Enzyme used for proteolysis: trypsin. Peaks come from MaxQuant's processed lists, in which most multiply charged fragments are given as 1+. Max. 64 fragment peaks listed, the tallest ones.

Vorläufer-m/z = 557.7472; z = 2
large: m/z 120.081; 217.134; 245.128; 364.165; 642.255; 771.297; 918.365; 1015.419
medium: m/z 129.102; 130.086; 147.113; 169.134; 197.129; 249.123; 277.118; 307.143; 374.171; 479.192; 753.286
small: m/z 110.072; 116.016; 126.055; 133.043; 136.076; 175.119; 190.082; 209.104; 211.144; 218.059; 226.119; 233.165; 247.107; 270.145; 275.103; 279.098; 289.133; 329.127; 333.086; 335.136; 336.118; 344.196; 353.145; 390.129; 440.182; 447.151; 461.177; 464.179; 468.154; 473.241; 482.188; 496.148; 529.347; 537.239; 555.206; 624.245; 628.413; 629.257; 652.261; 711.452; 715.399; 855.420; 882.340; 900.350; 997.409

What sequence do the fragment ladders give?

In neutral form, the 2+ precursor at m/z 557.7472 has a mass of 1113.480 Da.

The y-ion series, read from the C-terminus, with a start of 19.018 (water plus a proton):
y1 147.113: +128.095 = K
y2 307.143: +160.030 = C(+57.02)
y3 364.165: +57.022 = G
y4 479.192: +115.027 = D
y5 642.255: +163.063 = Y
y6 771.297: +129.042 = E
y7 918.365: +147.068 = F
y8 1015.419: +97.054 = P
What remains between the final y ion and the whole peptide (MH+)? 99.07 = V

b series, N-terminal residue first, counted from a proton (1.007):
b2 197.129: +196.122 = a gap that fits P + V (order open)
b3 344.196: +147.067 = F
b4 473.241: +129.045 = E

VPFEYDGC[Carbamidomethyl]K matches; calculated mass 1113.480 Da.

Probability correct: 0.99
Peak assignments:
| m/z | ion |
|---|---|
| 120.081 | F immonium |
| 129.102 | y1-H2O |
| 130.086 | y1-NH3 |
| 133.043 | C(cam) immonium |
| 136.076 | Y immonium |
| 147.113 | y1 |
| 169.134 | a2 |
| 197.129 | b2 |
| 217.134 | int(PF-CO) |
| 218.059 | int(GC[Carbamidomethyl]) |
| 245.128 | int(PF) |
| 249.123 | int(FE-CO) |
| 277.118 | int(FE) |
| 279.098 | int(YD) |
| 289.133 | y2-H2O |
| 307.143 | y2 |
| 333.086 | int(DGC[Carbamidomethyl]) |
| 336.118 | int(YDG) |
| 344.196 | b3 |
| 364.165 | y3 |
| 374.171 | int(PFE) |
| 440.182 | int(FEY) |
| 461.177 | y4-H2O |
| 473.241 | b4 |
| 479.192 | y4 |
| 496.148 | int(YDGC[Carbamidomethyl]) |
| 555.206 | int(FEYD) |
| 624.245 | y5-H2O |
| 642.255 | y5 |
| 652.261 | int(PFEYD) |
| 753.286 | y6-H2O |
| 771.297 | y6 |
| 900.350 | y7-H2O |
| 918.365 | y7 |
| 997.409 | y8-H2O |
| 1015.419 | y8 |